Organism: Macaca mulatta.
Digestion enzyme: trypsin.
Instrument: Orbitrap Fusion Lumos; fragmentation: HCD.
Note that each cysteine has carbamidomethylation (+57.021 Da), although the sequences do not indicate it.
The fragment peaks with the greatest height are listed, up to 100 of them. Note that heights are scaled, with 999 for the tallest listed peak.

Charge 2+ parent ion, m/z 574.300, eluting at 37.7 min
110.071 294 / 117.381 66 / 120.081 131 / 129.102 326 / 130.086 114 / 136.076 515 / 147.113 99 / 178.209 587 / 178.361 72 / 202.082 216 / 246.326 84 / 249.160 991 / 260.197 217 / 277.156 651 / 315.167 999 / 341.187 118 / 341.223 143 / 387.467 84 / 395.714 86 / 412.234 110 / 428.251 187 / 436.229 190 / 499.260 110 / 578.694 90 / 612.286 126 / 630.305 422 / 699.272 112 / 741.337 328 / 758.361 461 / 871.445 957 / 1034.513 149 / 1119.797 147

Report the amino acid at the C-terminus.
It is lysine (K).

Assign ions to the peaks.
147.113 y1 +K; 412.234 y4 +AHG; 499.260 y5 +S; 630.305 y6 +M; 758.361 y7 +Q; 871.445 y8 +L; 436.229 y8^2+; 1034.513 y9 +Y; 277.156 b2 +LY; 129.102 y1-H2O; 130.086 y1-NH3; 612.286 y6-H2O; 741.337 y7-NH3; 249.160 a2; 110.071 H immonium; 136.076 Y immonium

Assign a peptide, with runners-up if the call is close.
LYLQMSAHGK
Match confidence: 0.99

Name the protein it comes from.
Cartilage acidic protein 1 (CRTAC1, F7F2K5), residues 317 to 326; the same sequence is also encoded elsewhere (other genes: 1).